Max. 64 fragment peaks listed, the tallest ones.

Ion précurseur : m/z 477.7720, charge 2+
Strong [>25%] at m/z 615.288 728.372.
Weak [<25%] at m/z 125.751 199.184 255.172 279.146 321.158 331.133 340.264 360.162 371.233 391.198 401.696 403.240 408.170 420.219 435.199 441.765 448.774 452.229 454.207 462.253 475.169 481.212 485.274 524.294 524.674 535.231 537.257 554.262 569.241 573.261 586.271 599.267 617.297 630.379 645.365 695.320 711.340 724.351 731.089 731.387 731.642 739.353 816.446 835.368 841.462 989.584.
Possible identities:
- IILYNYR: 95%
PTMs: none
Formula: C46H71N11O11
Mass error: -4.2 ppm
Order not fixed by the main ion series: N5-R7
Matched peaks:
728.372  y5
615.288  y4
841.462  y6
452.229  y3
391.198  int. LYN
435.199  y3-NH3
199.184  a2
711.340  y5-NH3
340.264  b3
554.262  int. LYNY
321.158  y2-NH3

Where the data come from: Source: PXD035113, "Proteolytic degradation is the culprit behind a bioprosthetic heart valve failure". Derived from Homo sapiens. Digestion: trypsin. Measurements were performed with maXis as the instrument.